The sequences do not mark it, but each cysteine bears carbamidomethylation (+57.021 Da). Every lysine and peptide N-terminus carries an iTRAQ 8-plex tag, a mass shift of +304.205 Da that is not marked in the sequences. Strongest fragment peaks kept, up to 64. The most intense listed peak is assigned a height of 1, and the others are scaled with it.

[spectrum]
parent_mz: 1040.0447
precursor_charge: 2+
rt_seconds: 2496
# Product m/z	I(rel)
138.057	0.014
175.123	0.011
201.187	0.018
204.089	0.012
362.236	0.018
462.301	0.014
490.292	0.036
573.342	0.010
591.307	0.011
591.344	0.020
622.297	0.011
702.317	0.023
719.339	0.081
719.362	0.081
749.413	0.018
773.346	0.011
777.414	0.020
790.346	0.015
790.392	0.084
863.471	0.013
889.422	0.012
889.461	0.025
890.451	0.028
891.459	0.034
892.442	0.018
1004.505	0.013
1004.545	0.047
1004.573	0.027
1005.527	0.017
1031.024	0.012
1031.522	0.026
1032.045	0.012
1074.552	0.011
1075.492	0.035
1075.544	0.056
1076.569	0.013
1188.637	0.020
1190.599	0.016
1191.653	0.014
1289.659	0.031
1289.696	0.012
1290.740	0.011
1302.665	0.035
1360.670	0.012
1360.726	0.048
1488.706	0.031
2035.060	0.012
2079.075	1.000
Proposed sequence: GQTWNLWVAPGTTMGR, 50%; else GQTWNIWVAPGTTMGR, 50%
These differ only by I and L, which have the same mass.
Neutral mass: 2078.075 Da
Explained peaks, taking the likeliest candidate: {"622.297": "y6", "719.362": "y7", "790.392": "y8", "889.461": "y9", "1075.544": "y10", "1188.637": "y11", "1302.665": "y12", "362.236": "b1", "490.292": "b2", "591.344": "b3", "777.414": "b4", "891.459": "b5", "1004.545": "b6", "1289.696": "b8", "1360.726": "b9", "702.317": "y7-NH3", "462.301": "a2", "863.471": "a5", "1031.024": "prec-H2O^2+", "1031.522": "prec-NH3^2+", "2079.075": "prec"}

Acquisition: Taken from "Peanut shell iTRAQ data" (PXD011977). Taxonomy: Arachis hypogaea. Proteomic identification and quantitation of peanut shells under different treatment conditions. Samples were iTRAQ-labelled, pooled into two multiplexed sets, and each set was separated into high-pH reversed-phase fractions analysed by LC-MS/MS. Conditions of this sample: run type: fraction series; material: shell; extract: high-pH reversed-phase peptide fraction; itraq channels: mixed treatment conditions. The digesting enzyme was trypsin. Mass spectrometer used: TripleTOF 5600.